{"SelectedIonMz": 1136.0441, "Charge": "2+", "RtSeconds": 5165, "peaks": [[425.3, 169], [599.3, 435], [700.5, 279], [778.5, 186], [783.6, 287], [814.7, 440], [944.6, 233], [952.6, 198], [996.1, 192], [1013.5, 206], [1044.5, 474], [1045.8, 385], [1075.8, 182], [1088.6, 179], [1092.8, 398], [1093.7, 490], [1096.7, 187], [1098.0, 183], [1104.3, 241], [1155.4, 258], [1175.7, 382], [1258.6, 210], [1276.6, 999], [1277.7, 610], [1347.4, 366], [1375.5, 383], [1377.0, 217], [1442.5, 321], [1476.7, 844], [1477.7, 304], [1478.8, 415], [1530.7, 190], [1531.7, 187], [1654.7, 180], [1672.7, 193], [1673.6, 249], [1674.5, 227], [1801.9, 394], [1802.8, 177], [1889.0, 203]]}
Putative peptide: ELINPEVTVTMTENTPDDPR
Estimated confidence: 90%
Theoretical neutral mass: 2270.0736 Da
Share of listed intensity explained: 55%
Bonds covered: 9 of 19
Neutral mass: 2270.074 Da
Residues the ladder does not order: E1-N4, P5-V7, T12-E13, P16-R20
Annotation: y5 599.3, y6 700.5, y7 814.7, y9 1044.5, y10 1175.7, y11 1276.6, y12 1375.5, y13 1476.7, y16 1801.9, b10 1096.7, b15 1672.7, y11-H2O 1258.6, b7-NH3 778.5, b15-H2O 1654.7, y11 M+1 1277.7, y13 M+1 1477.7, b15 M+1 1673.6, y16 M+1 1802.8

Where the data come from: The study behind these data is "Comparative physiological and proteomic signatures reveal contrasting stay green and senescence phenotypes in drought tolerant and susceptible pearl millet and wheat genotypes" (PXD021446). The study's record names Triticum aestivum and [Pennisetum] glaucum subsp. monodii. Sample conditions: extract: total protein, SDS-PAGE pre-fractionated, in-gel tryptic digest. Protease: trypsin. Acquisition details: instrument LTQ Orbitrap Elite, fragmentation CID. The fragment scans are low resolution (about ±0.5 m/z).